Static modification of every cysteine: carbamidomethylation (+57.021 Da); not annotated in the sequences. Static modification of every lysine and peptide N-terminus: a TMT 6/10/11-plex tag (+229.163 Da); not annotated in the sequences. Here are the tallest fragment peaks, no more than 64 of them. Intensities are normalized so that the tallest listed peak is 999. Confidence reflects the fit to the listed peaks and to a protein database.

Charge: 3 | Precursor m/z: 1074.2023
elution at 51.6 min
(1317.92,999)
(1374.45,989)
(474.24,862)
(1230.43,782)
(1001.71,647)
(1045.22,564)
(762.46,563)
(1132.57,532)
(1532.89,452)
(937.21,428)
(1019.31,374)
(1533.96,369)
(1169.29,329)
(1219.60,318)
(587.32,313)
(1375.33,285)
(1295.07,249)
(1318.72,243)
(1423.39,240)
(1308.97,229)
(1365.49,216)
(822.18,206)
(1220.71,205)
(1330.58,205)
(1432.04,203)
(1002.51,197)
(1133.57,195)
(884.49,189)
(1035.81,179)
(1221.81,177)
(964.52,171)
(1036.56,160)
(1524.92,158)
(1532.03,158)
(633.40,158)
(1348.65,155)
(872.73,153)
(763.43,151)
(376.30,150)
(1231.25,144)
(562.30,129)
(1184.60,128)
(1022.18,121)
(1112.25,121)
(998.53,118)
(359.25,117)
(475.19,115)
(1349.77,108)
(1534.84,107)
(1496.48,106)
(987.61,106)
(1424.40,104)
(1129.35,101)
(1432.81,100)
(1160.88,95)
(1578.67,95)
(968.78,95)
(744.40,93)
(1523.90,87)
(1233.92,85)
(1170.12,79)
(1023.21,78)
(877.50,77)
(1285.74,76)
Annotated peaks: y1 +K at 376.30, y3 +GE at 562.30, y4 +A at 633.40, y5 +E at 762.46, y6 +D at 877.50, y7 +S at 964.52, y9 +PA at 1132.57, y10 +S at 1219.60, y11 +E at 1348.65, y13 +TE at 1578.67, y14²⁺ +K at 968.78, y15²⁺ +T at 1019.31, y17²⁺ +GE at 1112.25, y18²⁺ +N at 1169.29, y19²⁺ +E at 1233.92, y21²⁺ +PA at 1317.92, y22²⁺ +L at 1374.45, y23²⁺ +D at 1432.04, b1 +E at 359.25, b2 +D at 474.24, b3 +L at 587.32, b6 +PAE at 884.49, b7 +N at 998.53, b9 +GE at 1184.60, b11²⁺ +TK at 822.18, b12²⁺ +T at 872.73, b13²⁺ +E at 937.21, b14²⁺ +E at 1001.71, b15²⁺ +S at 1045.22, b17²⁺ +PA at 1129.35, b19²⁺ +SD at 1230.43, b20²⁺ +E at 1295.07, b23²⁺ +AGE at 1423.39, y5-H2O at 744.40, y11-H2O or b21²⁺ at 1330.58, b2 13C at 475.19, y5 13C at 763.43, y9 13C at 1133.57, y10 13C at 1220.71, y11 13C at 1349.77
Peptide call: EDLPAENGETKTEESPASDEAGEK (secure)
Theoretical neutral mass: 3219.5875 Da | Error: -0.8 ppm | Explained intensity: 74% | Bond coverage: 19 of 23 | Source protein: Non-histone chromosomal protein HMG-14 (HMGN1, P05114) | Observed mass: 3219.585 Da

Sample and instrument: The sample originates from Homo sapiens. The sample: fraction: 2. Proteins were proteolysed with trypsin. MS/MS on Orbitrap Fusion Lumos, fragmentation by CID. MS2 resolution: low (0.5 m/z tolerance).